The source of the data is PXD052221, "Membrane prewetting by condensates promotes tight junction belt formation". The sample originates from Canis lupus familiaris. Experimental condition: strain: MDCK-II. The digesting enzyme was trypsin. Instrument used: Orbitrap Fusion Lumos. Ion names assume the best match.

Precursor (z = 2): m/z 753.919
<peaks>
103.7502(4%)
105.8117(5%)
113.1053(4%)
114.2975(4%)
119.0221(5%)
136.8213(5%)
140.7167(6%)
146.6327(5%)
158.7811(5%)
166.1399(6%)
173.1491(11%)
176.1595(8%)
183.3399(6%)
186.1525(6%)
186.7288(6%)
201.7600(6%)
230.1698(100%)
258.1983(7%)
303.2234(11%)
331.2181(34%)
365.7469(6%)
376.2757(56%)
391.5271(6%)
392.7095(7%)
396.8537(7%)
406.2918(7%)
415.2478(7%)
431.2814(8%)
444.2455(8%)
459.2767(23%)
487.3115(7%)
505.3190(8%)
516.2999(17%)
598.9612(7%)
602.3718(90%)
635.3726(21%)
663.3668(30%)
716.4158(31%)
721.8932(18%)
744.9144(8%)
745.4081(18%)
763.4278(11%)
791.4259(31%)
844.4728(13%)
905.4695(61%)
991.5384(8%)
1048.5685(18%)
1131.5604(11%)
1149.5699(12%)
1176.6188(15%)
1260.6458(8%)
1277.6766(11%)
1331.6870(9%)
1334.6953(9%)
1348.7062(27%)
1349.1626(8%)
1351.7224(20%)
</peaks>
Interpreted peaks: whole tag 230.1698, a(1) 303.2234, b(1) 331.2181, y(1) 376.2757, a(2) 431.2814, b(2) 459.2767, y(2)-H2O 487.3115, y(2) 505.3190, b(3) 516.2999, y(3) 602.3718, a(4) 635.3726, b(4) 663.3668, y(4) 716.4158, precursor-H2O^2 744.9144, precursor-NH3^2 745.4081, a(5) 763.4278, b(5) 791.4259, y(5) 844.4728, b(6) 905.4695, y(6) 991.5384, y(7) 1048.5685, b(8) 1131.5604, y(8) 1176.6188
Peptide matches:
  [TMT6plex]-TQGFQNPEK[TMT6plex] | firm
Mods: a TMT 6/10/11-plex tag on the N-terminus and a TMT 6/10/11-plex tag on K9
Chemical formula: C61[13C]8H109N15[15N]2O20
Monoisotopic mass: 1505.8244 Da
Matched intensity: 70%
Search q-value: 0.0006
Measured neutral mass: 1505.823 Da
Specificity: one end was not made by the enzyme
Stretches of unproven order: none